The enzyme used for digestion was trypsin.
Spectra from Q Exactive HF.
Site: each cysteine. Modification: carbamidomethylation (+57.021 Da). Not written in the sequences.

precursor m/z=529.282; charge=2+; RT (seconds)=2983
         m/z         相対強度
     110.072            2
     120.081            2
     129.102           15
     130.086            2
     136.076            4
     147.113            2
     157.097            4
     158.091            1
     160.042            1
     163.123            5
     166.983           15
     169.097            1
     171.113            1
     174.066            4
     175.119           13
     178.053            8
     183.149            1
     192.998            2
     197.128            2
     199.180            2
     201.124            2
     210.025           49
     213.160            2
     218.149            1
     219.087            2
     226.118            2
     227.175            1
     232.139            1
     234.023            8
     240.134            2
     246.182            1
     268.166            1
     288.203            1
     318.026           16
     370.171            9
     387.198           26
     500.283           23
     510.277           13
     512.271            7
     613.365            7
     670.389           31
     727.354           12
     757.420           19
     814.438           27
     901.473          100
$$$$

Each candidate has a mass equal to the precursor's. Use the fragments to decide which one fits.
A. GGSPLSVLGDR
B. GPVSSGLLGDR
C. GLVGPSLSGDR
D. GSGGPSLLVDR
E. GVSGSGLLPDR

Result: E, GVSGSGLLPDR.

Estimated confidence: probable
Fragment matches: a2 = 129.102; b2 = 157.097; y1-NH3 = 158.091; internal GL = 171.113; y1 = 175.119; internal LL-CO = 199.180; b3-H2O = 226.118; internal LL = 227.175; b5-H2O = 370.171; y3 = 387.198; y4 = 500.283; y5 = 613.365; y6 = 670.389; y7 = 757.420; y8 = 814.438; y9 = 901.473